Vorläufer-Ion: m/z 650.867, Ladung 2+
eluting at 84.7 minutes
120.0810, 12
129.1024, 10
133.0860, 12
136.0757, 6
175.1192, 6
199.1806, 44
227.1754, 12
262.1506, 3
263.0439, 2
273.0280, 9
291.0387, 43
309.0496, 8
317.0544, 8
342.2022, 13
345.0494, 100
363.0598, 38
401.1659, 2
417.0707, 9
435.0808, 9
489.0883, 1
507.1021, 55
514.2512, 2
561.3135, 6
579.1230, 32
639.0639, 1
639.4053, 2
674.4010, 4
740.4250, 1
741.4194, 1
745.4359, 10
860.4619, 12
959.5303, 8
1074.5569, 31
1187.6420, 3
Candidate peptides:
* IIDVDALWLSR (confident, 99%)
Chemical formula: C60H97N15O17
Share of listed intensity explained: 30%
From protein: RIKEN cDNA 2900026A02 gene (2900026A02Rik, A0A1B0GR85)
Peak identities: 175.1192 = y1; 262.1506 = y2; 561.3135 = y4; 674.4010 = y5; 745.4359 = y6; 860.4619 = y7; 959.5303 = y8; 1074.5569 = y9; 1187.6420 = y10; 227.1754 = b2; 342.2022 = b3; 740.4250 = b7; 199.1806 = a2; 401.1659 = DVDA internal

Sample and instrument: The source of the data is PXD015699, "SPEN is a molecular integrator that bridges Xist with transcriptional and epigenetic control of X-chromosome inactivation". The sample under study is from Mus musculus. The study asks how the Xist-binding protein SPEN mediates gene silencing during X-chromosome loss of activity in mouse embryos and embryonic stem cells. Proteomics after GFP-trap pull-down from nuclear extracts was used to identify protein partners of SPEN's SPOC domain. The sample was digested using trypsin. Acquisition: HCD on Q Exactive HF-X.